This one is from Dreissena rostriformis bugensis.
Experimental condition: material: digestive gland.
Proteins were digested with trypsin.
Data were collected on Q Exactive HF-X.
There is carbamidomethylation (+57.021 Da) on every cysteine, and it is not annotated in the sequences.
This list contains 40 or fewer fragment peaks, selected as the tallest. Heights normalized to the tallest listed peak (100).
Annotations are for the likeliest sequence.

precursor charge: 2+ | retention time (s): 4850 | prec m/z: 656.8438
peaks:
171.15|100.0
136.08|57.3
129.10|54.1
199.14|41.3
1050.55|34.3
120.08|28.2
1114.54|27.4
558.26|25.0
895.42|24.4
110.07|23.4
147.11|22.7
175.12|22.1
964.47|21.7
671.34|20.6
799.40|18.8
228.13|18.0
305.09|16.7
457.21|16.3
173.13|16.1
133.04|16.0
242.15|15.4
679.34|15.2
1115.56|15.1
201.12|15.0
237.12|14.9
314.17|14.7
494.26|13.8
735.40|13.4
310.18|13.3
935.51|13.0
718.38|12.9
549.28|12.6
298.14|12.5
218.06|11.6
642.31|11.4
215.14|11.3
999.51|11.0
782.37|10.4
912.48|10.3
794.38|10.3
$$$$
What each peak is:
  147.11 y1+ +K
  310.18 y2+ +Y
  457.21 y3+ +M[Oxidation]
  558.26 y4+ +T
  671.34 y5+ +L
  799.40 y6+ +Q
  912.48 y7+ +L
  999.51 y8+ +S
  1114.54 y9+ +D
  199.14 b2+ +VV
  314.17 b3+ +D
  129.10 y1-H2O+
  494.26 y4-CH4SO+
  735.40 y6-CH4SO+
  782.37 y6-NH3+
  935.51 y8-CH4SO+
  1050.55 y9-CH4SO+
  171.15 a2+
  173.13 internal-SL-CO
  201.12 internal-SL
  215.14 internal-LT
  242.15 internal-LQ
  136.08 immonium Y
Best match: VVDSLQLTM[Oxidation]YK
Match confidence: secure
Mods: oxidation on M9 | Formula: C58H97N13O19S | Theoretical neutral mass: 1311.6744 Da | Intensity explained: 67% | Bonds covered: 9 of 10 | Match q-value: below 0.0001 | Precursor neutral mass: 1311.673 Da | Order not shown by the fragments: none